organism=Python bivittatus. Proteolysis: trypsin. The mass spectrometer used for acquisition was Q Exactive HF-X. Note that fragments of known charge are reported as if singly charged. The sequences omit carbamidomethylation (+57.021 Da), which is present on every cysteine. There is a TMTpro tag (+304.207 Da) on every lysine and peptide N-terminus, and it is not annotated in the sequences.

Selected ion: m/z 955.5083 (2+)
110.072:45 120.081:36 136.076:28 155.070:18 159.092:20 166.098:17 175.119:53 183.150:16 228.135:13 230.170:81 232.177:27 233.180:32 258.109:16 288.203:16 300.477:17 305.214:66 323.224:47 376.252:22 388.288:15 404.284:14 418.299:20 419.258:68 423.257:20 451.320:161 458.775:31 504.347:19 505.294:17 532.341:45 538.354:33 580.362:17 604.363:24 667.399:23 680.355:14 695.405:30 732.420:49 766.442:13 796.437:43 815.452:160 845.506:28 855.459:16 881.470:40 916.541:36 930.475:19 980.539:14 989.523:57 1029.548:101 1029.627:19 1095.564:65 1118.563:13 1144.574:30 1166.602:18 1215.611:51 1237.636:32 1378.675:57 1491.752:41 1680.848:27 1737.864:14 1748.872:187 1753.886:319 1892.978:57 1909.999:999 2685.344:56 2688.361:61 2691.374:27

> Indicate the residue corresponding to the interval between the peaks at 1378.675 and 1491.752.
The gap amounts to 113.077; the matching residue is leucine or isoleucine (L/I) at residue mass 113.084.

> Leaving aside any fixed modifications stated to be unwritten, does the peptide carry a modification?
The answer is no.

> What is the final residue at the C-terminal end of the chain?
Arginine, symbol R.

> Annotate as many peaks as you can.
1909.999: precursor, 815.452: y7, 1029.548: y9, 419.258: b1, 305.214: whole tag, 1095.564: b7, 1378.675: y12, 175.119: y1, 1215.611: y11, 532.341: b2, 1491.752: y13, 881.470: b5, 1237.636: b9, 1144.574: y10, 695.405: b3, 136.076: imm(Y), 159.092: imm(W), 504.347: a2, 930.475: y8, 1166.602: b8, 288.203: y2, 258.109: internal-DAA, 980.539: b6, 766.442: b4

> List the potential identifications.
NLYADVDAAWQALR (0.99)

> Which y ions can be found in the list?
y1, y2, y7, y8, y9, y10, y11, y12 and y13.

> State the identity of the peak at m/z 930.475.
The peak at m/z 930.475 comes from y8, that is, the last 8 residues (DAAWQALR), charge 1+.

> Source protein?
palmitoyl-protein hydrolase (ABHD17A, A0A9F2WEG5), residues 155 to 168.

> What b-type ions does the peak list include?
b1, b2, b3, b4, b5, b6, b7, b8 and b9.